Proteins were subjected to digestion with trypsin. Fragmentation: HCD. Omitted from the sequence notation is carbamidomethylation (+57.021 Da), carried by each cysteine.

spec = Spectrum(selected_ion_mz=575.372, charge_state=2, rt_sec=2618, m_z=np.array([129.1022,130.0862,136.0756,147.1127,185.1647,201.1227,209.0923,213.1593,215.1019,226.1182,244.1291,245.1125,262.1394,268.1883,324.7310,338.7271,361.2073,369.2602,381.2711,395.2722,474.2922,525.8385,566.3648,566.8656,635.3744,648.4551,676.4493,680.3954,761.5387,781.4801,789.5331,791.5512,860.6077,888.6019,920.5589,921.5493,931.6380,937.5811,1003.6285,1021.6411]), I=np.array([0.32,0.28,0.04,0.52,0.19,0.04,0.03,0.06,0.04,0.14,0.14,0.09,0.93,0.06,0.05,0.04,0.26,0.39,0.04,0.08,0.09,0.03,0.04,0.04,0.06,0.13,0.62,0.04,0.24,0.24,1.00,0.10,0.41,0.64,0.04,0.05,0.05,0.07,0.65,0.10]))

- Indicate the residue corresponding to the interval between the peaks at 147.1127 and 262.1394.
  Gap: 115.0267 | Match: aspartate (D) | Residue mass: 115.0269

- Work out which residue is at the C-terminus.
  Lysine [K].

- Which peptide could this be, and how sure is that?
  1) VIRPPLLVDK (99%)

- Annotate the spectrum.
  y1-H2O	129.1022
y1-NH3	130.0862
y1	147.1127
a2	185.1647
b2	213.1593
int(VD)	215.1019
y2-H2O	244.1291
y2-NH3	245.1125
y2	262.1394
b6++	338.7271
y3	361.2073
b3	369.2602
b7++	395.2722
y4	474.2922
y9++	525.8385
precursor-H2O++	566.3648
precursor-H2O++ isotope	566.8656
int(PPLLVD)	635.3744
a6	648.4551
b6	676.4493
a7	761.5387
y7	781.4801
b7	789.5331
a8	860.6077
b8	888.6019
y8-NH3	920.5589
y8	937.5811
b9	1003.6285

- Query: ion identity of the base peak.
  m/z 789.5331 is b7: the first 7 residues (VIRPPLL), charge 1+.